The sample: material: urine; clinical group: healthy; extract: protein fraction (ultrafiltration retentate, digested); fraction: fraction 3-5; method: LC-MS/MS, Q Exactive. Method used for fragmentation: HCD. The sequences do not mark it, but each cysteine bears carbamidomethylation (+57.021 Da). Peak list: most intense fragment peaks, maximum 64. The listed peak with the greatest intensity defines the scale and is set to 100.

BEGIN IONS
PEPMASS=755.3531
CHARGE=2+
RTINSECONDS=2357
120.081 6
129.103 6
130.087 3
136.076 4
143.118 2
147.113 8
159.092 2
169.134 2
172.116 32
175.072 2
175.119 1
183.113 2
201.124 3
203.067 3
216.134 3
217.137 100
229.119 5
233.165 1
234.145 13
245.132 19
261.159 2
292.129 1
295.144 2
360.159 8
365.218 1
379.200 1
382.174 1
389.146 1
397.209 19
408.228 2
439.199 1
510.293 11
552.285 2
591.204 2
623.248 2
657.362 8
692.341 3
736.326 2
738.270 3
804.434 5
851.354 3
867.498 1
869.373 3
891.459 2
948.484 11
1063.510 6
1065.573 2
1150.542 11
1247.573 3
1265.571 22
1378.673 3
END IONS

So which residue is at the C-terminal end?
K (lysine).

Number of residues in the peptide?
It contains 13 residues.

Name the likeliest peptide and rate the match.
MLDSDGSFFLYSK
Confidence: almost certain
Other contenders: none close

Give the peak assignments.
immonium F at 120.081, y1-H2O at 129.103, y1-NH3 at 130.087, immonium Y at 136.076, y1 at 147.113, internal DS-CO at 175.072, internal LD-CO at 201.124, internal DS at 203.067, y2-H2O at 216.134, a2 at 217.137, internal LD at 229.119, internal FL-CO at 233.165, y2 at 234.145, b2 at 245.132, internal FL at 261.159, internal GSF at 292.129, internal FF at 295.144, b3 at 360.159, y3-H2O at 379.200, internal SFF at 382.174, y3 at 397.209, internal FFL at 408.228, internal GSFF at 439.199, y4 at 510.293, y5 at 657.362, y6 at 804.434, y7 at 891.459, y8 at 948.484, y9 at 1063.510, y10 at 1150.542, y11 at 1265.571